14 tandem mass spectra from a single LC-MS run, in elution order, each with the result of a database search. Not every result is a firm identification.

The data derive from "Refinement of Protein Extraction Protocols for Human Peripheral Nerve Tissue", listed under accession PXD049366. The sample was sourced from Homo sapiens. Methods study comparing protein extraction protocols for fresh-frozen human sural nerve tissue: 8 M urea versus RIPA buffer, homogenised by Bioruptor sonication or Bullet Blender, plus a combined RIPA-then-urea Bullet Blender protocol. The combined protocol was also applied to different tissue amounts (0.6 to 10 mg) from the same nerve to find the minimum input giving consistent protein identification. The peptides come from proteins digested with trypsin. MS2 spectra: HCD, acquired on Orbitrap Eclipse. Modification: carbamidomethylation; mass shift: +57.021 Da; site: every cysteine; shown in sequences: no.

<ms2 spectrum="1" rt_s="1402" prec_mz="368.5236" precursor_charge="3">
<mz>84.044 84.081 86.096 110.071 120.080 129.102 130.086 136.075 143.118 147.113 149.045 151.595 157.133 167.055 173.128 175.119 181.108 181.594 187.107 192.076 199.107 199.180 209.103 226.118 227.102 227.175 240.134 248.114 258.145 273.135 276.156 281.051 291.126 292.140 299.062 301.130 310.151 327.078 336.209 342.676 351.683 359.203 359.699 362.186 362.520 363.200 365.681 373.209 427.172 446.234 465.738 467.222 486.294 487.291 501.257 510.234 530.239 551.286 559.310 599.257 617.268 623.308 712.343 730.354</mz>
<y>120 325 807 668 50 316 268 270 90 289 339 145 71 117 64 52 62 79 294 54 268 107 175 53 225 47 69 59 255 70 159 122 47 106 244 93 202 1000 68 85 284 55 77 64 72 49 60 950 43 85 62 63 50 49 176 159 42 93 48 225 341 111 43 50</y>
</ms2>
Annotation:
m/z 147.11: y1
m/z 276.16: y2
m/z 373.21: y3
m/z 187.11: y3^2
m/z 501.26: y9^2
m/z 730.35: b7
m/z 129.10: y1-H2O
m/z 130.09: y1-NH3
m/z 258.15: y2-H2O
m/z 712.34: b7-H2O
m/z 362.19: precursor-H2O^3
m/z 84.04: immonium E-H2O
m/z 84.08: immonium K-NH3
m/z 86.10: immonium L/I
m/z 362.52: precursor-H2O^3 13C
Rank 1: TICNGIAPEK picked at isotope +1, probability 0.50

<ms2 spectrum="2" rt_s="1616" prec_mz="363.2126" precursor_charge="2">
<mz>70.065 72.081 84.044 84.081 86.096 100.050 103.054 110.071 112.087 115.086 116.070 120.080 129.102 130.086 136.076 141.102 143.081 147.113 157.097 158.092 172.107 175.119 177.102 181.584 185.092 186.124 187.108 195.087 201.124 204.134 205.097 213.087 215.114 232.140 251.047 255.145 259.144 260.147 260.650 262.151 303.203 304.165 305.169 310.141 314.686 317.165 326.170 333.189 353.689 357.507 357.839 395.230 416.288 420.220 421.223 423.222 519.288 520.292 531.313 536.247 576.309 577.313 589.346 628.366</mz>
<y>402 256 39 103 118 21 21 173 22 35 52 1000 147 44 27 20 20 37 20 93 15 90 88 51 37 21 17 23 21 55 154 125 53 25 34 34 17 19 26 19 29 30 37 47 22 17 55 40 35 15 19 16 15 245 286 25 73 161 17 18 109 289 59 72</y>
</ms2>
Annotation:
m/z 147.11: y1
m/z 204.13: y2
m/z 303.20: y3
m/z 416.29: y4
m/z 531.31: y5
m/z 628.37: y6
m/z 314.69: y6^2
m/z 310.14: b3
m/z 423.22: b4
m/z 129.10: y1-H2O
m/z 130.09: y1-NH3
m/z 186.12: y2-H2O
m/z 187.11: y2-NH3
m/z 177.10: b2-H2O
m/z 395.23: a4
m/z 326.17: PDI internal
m/z 70.07: immonium P
m/z 72.08: immonium V
m/z 84.08: immonium K-NH3
m/z 86.10: immonium L/I
Rank 1: PPDIVGK, probability 0.95

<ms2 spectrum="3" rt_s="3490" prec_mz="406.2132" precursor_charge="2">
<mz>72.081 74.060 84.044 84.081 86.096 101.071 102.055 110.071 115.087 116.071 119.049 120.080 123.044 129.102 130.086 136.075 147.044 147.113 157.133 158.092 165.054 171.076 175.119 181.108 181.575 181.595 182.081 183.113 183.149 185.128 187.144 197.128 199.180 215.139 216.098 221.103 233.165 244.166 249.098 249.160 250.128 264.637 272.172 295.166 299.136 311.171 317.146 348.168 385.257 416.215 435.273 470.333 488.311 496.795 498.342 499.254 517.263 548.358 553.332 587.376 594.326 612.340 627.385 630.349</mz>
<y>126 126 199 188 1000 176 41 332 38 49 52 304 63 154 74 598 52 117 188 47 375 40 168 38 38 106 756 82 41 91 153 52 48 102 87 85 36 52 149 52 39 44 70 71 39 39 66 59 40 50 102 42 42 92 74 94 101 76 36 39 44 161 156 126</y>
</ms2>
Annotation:
m/z 182.08: y1
m/z 295.17: y2
m/z 317.15: b3
m/z 416.22: b4
m/z 517.26: b5
m/z 630.35: b6
m/z 171.08: b2-H2O
m/z 299.14: b3-H2O
m/z 499.25: b5-H2O
m/z 612.34: b6-H2O
m/z 74.06: a1
m/z 187.14: TL-CO internal
m/z 197.13: TL-H2O internal
m/z 215.14: TL internal
m/z 216.10: SQ internal
m/z 72.08: immonium V
m/z 84.04: immonium Q-NH3
m/z 86.10: immonium L/I
m/z 101.07: immonium Q
m/z 136.08: immonium Y
Rank 1: TSQVTLY, probability 0.90

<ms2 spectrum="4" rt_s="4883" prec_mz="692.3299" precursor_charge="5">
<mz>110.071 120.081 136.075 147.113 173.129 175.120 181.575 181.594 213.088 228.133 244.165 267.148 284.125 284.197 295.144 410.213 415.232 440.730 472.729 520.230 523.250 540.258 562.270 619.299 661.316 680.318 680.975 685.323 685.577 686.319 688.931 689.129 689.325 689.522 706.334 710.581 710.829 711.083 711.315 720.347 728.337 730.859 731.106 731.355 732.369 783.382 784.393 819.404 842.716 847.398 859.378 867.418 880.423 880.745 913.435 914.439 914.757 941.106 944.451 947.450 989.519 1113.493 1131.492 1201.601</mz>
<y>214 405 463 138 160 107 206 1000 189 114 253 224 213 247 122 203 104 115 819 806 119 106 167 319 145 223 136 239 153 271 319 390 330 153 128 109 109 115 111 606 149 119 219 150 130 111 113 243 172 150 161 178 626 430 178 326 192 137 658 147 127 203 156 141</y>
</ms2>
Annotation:
m/z 175.12: y1
m/z 520.23: y4
m/z 619.30: y5
m/z 720.35: y6
m/z 819.40: y7
m/z 410.21: y7^2
m/z 989.52: y9
m/z 1201.60: y11
m/z 540.26: b5
m/z 728.34: b7
m/z 859.38: b8
m/z 842.72: b22^3
m/z 880.42: b23^3
m/z 913.44: b24^3
m/z 867.42: y15-H2O^2
m/z 688.93: precursor-NH3^5
m/z 110.07: immonium H
m/z 136.08: immonium Y
m/z 689.13: precursor-NH3^5 13C
m/z 689.33: precursor-NH3^5 13C2
m/z 689.52: precursor-NH3^5 13C3
Rank 1: HGMTLTSMYQNSNIQIHHYPN(+0.98)GIVTVNCAR, probability 0.90

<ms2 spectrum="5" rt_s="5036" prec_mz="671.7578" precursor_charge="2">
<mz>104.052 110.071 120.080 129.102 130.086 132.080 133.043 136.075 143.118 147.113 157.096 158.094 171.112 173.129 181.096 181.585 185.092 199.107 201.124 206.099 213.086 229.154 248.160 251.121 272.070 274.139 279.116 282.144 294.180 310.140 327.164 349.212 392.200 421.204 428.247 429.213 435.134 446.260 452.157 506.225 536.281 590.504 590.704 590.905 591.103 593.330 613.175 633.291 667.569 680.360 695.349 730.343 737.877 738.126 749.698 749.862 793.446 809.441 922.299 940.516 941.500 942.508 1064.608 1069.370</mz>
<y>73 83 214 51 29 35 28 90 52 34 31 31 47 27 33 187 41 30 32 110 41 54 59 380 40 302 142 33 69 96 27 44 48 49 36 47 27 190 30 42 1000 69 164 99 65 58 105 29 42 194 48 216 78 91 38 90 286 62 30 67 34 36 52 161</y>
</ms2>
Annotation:
m/z 274.14: y3
m/z 421.20: y4
m/z 633.29: y6
m/z 730.34: y7
m/z 613.18: b4
m/z 922.30: b7
m/z 1069.37: b8
m/z 272.07: b2-H2O
m/z 435.13: b3-H2O
m/z 310.14: PPD internal
m/z 120.08: immonium F
m/z 133.04: immonium C(cam)
m/z 136.08: immonium Y
Rank 1: ECYCPPDFPSA, probability 0.55

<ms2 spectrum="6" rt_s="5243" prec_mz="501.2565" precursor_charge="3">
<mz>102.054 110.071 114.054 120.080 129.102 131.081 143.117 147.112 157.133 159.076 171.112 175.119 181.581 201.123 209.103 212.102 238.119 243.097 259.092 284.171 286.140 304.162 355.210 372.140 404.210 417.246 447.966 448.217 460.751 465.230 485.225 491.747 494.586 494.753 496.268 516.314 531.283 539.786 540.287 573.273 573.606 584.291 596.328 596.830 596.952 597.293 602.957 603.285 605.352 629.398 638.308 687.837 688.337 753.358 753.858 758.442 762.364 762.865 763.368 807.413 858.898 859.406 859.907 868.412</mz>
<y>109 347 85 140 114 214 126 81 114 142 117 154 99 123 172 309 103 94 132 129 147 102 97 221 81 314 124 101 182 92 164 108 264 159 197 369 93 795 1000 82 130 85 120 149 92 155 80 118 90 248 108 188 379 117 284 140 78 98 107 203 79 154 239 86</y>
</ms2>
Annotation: -
Rank 1: no confident match

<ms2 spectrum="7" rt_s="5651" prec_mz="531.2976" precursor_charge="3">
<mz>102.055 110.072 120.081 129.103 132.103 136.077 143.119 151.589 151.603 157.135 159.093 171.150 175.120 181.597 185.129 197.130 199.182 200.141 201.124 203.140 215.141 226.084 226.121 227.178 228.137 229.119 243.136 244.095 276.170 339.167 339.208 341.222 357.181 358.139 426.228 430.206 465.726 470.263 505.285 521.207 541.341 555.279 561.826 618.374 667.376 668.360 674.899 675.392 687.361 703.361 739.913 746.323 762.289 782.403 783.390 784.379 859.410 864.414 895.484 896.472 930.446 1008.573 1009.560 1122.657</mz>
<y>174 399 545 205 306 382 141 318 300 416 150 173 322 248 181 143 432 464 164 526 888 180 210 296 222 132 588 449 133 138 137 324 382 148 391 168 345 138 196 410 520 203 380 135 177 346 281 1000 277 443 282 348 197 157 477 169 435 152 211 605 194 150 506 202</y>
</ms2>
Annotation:
m/z 175.12: y1
m/z 426.23: y3
m/z 555.28: y4
m/z 668.36: y5
m/z 783.39: y6
m/z 896.47: y7
m/z 1009.56: y8
m/z 505.29: y8^2
m/z 1122.66: y9
m/z 561.83: y9^2
m/z 618.37: y10^2
m/z 675.39: y11^2
m/z 739.91: y12^2
m/z 243.14: b2
m/z 357.18: b3
m/z 470.26: b4
m/z 339.17: b3-H2O
m/z 215.14: a2
m/z 341.22: NLL internal
m/z 102.06: immonium E
m/z 110.07: immonium H
Rank 1: LENLLLLDLQ(+0.98)HNR, probability 0.95

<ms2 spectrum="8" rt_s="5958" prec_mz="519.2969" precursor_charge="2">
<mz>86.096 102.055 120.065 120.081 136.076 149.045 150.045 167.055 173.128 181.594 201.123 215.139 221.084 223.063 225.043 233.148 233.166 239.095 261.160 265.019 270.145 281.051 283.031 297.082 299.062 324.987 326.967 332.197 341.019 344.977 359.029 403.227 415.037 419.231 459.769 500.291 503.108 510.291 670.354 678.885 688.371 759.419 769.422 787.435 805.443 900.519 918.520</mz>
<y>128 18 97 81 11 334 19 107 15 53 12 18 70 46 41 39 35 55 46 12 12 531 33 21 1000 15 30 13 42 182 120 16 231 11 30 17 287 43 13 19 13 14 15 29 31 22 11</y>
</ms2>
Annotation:
m/z 120.07: y1
m/z 233.15: y2
m/z 261.16: b2
m/z 332.20: b3
m/z 419.23: b4
m/z 805.44: b8
m/z 918.52: b9
m/z 102.06: y1-H2O
m/z 215.14: y2-H2O
m/z 759.42: y8-H2O
m/z 500.29: b5-H2O
m/z 688.37: b7-H2O
m/z 787.44: b8-H2O
m/z 900.52: b9-H2O
m/z 233.17: a2
m/z 510.29: precursor-H2O^2
m/z 86.10: immonium L/I
m/z 120.08: immonium F
Rank 1: FLASVSTVLT, probability 0.90

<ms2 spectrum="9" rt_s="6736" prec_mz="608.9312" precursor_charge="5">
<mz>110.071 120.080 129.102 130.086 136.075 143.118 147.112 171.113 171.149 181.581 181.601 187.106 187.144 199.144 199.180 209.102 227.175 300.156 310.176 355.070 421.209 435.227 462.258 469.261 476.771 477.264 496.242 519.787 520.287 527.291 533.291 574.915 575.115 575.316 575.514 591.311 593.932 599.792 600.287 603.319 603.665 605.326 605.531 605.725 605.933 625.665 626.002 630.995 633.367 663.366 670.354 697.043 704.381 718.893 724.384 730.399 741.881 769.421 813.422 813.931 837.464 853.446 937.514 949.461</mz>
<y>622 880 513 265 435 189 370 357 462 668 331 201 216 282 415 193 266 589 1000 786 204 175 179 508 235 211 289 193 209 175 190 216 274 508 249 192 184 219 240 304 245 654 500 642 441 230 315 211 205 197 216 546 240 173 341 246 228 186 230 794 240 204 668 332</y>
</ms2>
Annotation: -
Rank 1: unassigned

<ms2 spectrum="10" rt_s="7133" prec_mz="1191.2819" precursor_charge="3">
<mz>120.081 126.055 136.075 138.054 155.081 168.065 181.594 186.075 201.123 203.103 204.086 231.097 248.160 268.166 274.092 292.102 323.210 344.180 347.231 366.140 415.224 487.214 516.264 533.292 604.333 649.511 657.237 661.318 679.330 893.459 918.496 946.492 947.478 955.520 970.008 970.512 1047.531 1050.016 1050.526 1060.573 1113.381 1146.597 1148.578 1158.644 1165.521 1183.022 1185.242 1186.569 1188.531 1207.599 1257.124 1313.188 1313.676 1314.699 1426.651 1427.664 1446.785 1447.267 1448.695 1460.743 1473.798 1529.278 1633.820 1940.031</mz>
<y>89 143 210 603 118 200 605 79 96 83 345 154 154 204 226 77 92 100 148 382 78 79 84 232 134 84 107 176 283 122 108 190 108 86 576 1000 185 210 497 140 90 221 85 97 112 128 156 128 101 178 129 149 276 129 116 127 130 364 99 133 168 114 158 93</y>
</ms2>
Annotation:
m/z 248.16: y2
m/z 347.23: y3
m/z 533.29: y5
m/z 604.33: y6
m/z 918.50: y9
m/z 1047.53: y10
m/z 1146.60: y11
m/z 1460.74: y14
m/z 970.01: y19^2
m/z 1050.02: y20^2
m/z 1207.60: y23^2
m/z 1257.12: y24^2
m/z 1313.68: y25^2
m/z 1447.27: y28^2
m/z 231.10: b2
m/z 344.18: b3
m/z 415.22: b4
m/z 516.26: b5
m/z 679.33: b6
m/z 946.49: b9
m/z 1158.64: b11
m/z 1473.80: b14
m/z 1633.82: b15
m/z 661.32: b6-H2O
m/z 203.10: a2
m/z 155.08: PG internal
m/z 201.12: SL internal
m/z 268.17: PGI internal
m/z 136.08: immonium Y
m/z 970.51: y19^2 13C
m/z 1050.53: y20^2 13C
Rank 1: TELATYPGIIVSN(+0.98)ICPGPVQSNIVENSLAGEVTK, probability 0.90; alternatively TELATYPGIIVSNICPGPVQ(+0.98)SNIVENSLAGEVTK, probability 0.05

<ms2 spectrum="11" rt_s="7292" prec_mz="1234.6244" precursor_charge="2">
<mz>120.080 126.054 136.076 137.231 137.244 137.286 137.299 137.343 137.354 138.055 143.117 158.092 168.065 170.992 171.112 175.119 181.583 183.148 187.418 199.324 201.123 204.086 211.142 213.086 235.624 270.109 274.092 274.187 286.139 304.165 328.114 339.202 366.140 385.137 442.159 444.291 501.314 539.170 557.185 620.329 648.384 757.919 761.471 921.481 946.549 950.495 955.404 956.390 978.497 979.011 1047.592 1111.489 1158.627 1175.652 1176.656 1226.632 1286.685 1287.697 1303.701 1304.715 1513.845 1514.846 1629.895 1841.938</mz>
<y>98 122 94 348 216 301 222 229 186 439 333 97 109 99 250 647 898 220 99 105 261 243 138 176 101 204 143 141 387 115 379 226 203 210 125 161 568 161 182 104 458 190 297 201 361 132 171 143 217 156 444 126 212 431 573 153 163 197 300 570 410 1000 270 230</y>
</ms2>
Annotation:
m/z 175.12: y1
m/z 274.19: y2
m/z 444.29: y4
m/z 501.31: y5
m/z 648.38: y6
m/z 761.47: y7
m/z 946.55: y9
m/z 1047.59: y10
m/z 1175.65: y11
m/z 1303.70: y12
m/z 1513.85: y14
m/z 171.11: b2
m/z 286.14: b3
m/z 955.40: b10
m/z 158.09: y1-NH3
m/z 1158.63: y11-NH3
m/z 1286.69: y12-NH3
m/z 143.12: a2
m/z 270.11: GPD internal
m/z 328.11: PDD internal
m/z 339.20: PLQ internal
m/z 385.14: GPDD internal
m/z 120.08: immonium F
m/z 1176.66: y11 13C
m/z 1287.70: y12-NH3 13C
Rank 1: GLDLN(+0.98)GGPDDPLQQTGQLFGGLVR, probability 0.40; alternatively GLDLNGGPDDPLQ(+0.98)QTGQLFGGLVR, probability 0.30

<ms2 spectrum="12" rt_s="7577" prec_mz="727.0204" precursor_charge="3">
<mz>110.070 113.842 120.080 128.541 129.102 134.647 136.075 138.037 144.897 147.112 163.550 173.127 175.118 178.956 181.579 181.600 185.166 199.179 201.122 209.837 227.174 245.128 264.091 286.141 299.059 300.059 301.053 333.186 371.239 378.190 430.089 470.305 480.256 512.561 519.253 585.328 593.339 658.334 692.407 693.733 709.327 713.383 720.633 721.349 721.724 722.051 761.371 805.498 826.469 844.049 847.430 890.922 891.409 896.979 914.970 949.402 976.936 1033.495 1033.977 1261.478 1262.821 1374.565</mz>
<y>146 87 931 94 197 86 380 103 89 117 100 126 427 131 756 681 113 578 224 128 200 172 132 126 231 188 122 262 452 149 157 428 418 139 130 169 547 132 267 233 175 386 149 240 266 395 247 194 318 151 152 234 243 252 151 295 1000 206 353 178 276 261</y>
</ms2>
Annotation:
m/z 175.12: y1
m/z 333.19: y3
m/z 480.26: y4
m/z 593.34: y5
m/z 692.41: y6
m/z 805.50: y7
m/z 761.37: y13^2
m/z 890.92: y15^2
m/z 976.94: y17^2
m/z 1033.50: y18^2
m/z 227.17: b2
m/z 658.33: b6
m/z 949.40: b9
m/z 1374.57: b12
m/z 199.18: a2
m/z 721.35: precursor-NH3^3
m/z 286.14: LGD internal
m/z 120.08: immonium F
m/z 136.08: immonium Y
Rank 1: ILGDMQPGDYFDLVLFGTR + a sodium ion in place of a proton (+21.982 Da) (site open), probability 0.90

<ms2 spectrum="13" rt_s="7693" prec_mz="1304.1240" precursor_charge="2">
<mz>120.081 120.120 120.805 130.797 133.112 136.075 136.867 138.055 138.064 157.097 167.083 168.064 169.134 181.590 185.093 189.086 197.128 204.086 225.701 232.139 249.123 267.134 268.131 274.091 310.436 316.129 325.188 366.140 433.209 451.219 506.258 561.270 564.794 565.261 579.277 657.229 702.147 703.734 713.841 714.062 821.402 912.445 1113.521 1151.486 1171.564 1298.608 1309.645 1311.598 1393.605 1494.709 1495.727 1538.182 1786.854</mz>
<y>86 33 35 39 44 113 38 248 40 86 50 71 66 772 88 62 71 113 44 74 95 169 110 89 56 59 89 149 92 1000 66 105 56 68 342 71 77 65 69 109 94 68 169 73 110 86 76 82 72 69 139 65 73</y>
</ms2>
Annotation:
m/z 267.13: y2
m/z 451.22: y4
m/z 579.28: y5
m/z 821.40: y7
m/z 1298.61: y10
m/z 565.26: b6
m/z 912.45: b9
m/z 1113.52: b11
m/z 1309.65: b13
m/z 1786.85: b16
m/z 249.12: y2-H2O
m/z 433.21: y4-H2O
m/z 561.27: y5-H2O
m/z 157.10: GV internal
m/z 167.08: PS-H2O internal
m/z 169.13: PV-CO internal
m/z 185.09: PS internal
m/z 189.09: ST internal
m/z 197.13: PV internal
m/z 316.13: WE internal
m/z 325.19: PVQ internal
m/z 120.08: immonium F
m/z 136.08: immonium Y
Rank 1: ASYSGVSLFSNPVQYWEIQPSTF, probability 0.90

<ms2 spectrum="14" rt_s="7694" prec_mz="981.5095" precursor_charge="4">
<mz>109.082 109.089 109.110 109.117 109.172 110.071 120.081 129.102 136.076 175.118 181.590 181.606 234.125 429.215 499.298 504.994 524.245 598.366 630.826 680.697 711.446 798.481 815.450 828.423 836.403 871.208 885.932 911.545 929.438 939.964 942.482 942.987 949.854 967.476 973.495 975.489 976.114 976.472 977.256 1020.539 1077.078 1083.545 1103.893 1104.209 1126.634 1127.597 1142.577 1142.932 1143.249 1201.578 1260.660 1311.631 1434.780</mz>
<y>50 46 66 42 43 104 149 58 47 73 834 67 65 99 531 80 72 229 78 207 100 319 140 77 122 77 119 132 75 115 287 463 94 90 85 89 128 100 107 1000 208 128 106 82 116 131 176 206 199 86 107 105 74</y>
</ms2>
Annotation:
m/z 175.12: y1
m/z 499.30: y4
m/z 598.37: y5
m/z 711.45: y6
m/z 798.48: y7
m/z 815.45: y15^2
m/z 1020.54: y19^2
m/z 1077.08: y20^2
m/z 1083.55: b10
m/z 836.40: b15^2
m/z 885.93: b16^2
m/z 942.48: b17^2
m/z 977.26: precursor-NH3^4
m/z 110.07: immonium H
m/z 120.08: immonium F
m/z 942.99: b17^2 13C
Rank 1: GELLHSLEGFLDCSLVLPPTDAPSEQALLSLVPVQR and a sodium ion in place of a proton (+21.982 Da), position not fixed by the fragments, probability 0.40